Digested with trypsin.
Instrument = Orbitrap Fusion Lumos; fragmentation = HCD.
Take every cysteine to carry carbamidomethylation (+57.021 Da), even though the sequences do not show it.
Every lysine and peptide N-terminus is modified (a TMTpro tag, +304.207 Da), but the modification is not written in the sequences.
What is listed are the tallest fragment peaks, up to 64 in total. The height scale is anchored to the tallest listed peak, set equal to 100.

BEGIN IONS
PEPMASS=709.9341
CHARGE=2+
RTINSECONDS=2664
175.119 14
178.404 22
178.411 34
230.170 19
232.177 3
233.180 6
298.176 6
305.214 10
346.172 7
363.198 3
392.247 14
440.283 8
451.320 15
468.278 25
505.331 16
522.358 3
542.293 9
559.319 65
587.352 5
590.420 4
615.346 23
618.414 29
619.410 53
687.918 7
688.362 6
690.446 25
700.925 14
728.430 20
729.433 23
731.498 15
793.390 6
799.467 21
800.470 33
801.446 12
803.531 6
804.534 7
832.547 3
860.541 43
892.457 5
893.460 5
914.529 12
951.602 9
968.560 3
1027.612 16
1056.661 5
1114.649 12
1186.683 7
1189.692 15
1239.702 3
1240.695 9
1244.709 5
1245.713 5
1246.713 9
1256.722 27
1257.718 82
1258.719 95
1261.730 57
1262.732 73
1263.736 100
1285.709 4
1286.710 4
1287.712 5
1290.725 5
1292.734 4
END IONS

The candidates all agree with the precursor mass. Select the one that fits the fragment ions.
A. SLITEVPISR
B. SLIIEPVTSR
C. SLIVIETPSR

SLIIEPVTSR, candidate B. Compare the matched b and y ions: 7 for A, 13 for B and 7 for C.

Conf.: 0.99
Assigned peaks: y1 = 175.119; y3 = 363.198; y5 = 559.319; y6 = 688.362; y7 = 801.446; y8 = 914.529; y9 = 1027.612; b1 = 392.247; b2 = 505.331; b3 = 618.414; b4 = 731.498; b5 = 860.541; b7 = 1056.661; y3-NH3 = 346.172; y5-NH3 = 542.293; a3 = 590.420; a5 = 832.547; prec-H2O^2 = 700.925; internal-PVT = 298.176; whole tag = 305.214